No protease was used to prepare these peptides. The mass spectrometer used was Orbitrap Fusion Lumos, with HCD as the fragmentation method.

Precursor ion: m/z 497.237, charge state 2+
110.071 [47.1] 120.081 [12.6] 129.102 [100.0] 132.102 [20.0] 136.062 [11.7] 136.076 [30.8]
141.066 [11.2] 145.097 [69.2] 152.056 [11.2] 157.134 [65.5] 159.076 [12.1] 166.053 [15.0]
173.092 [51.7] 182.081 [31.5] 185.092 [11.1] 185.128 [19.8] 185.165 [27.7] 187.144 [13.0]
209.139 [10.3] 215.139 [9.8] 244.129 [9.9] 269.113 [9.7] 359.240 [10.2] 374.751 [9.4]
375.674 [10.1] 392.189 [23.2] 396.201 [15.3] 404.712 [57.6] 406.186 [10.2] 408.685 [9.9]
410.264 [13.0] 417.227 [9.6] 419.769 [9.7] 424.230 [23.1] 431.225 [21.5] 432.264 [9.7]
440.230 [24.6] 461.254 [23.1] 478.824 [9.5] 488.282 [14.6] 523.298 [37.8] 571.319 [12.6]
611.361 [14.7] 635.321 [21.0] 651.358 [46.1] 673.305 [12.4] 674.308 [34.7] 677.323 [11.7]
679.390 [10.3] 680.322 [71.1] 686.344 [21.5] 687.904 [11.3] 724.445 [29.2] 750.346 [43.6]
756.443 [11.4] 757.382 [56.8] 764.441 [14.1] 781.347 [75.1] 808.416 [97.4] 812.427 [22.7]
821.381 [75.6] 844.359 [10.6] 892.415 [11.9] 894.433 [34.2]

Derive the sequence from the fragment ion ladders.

Precursor at m/z 497.237 and 2+, hence neutral mass 992.459 Da.

y series, C-terminal residue first, counted from water plus a proton (19.018):
y1 132.102: +113.084 = L/I
y3 359.240: +227.138 = a gap (could be A + R, or L/I + N, or Q + V, in either order)
y4 488.282: +129.042 = E
y5 635.321: +147.039 = M(+15.99)
y6 750.346: +115.025 = D
y7 821.381: +71.035 = A
y8 892.415: +71.034 = A
What is left from the last y ion to MH+: 101.05 = T

We read the b series from the N-terminus, starting from a proton (1.007):
b2 173.092: +172.085 = a gap (could be A + T, in either order)
b3 244.129: +71.037 = A

These steps get as far as TAADM[Oxidation]E[227.138 Da]L, leaving the gaps open. Leu and Ile weigh the same, so both are written L.

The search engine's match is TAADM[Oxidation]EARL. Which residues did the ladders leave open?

227.138: AR, 227.138 by calculation
Calculated mass 992.460 Da; observed 992.459 Da.

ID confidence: 0.99
Fragment ions: 132.102 (y1); 145.097 (a2); 173.092 (b2); 244.129 (b3); 359.240 (y3); 375.674 (y6²⁺); 488.282 (y4); 571.319 (y5-CH4SO); 635.321 (y5); 686.344 (y6-CH4SO); 750.346 (y6); 757.382 (y7-CH4SO); 821.381 (y7); 844.359 (b8-H2O); 892.415 (y8)